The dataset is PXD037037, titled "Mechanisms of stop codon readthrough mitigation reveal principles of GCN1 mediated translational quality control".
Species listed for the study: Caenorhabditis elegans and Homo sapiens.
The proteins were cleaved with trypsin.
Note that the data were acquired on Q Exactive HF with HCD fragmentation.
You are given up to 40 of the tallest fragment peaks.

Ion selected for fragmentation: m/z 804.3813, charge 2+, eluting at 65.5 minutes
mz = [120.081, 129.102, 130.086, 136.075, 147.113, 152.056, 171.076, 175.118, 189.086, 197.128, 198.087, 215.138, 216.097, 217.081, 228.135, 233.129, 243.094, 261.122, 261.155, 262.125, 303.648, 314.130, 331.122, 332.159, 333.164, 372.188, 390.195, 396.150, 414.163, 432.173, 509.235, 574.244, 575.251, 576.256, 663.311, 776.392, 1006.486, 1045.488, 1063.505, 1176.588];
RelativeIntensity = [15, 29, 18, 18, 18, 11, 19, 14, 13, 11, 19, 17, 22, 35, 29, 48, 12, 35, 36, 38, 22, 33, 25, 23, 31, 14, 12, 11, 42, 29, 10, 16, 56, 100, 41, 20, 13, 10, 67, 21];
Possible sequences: {"TDNTLGTEISWENK": "99%"}
Precursor error: +0.4 ppm
Cleavages seen: 10 of 13
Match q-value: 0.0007
Protein's organism: Homo sapiens
Neutral mass: 1606.748 Da
Termini: one end was not made by the enzyme
Order not shown by the fragments: T1-D2, T7-E8, S10-W11
Annotation:
ion	m/z
y9	1063.505
b4-18	414.163
y5	663.311
y2	261.155
b2	217.081
y1-18	129.102
b4	432.173
b3	331.122
y10	1176.588
y6	776.392
y1	147.113
y1-17	130.086
y3-18	372.188
a2	189.086
y8	1006.486
y3	390.195
y9-18	1045.488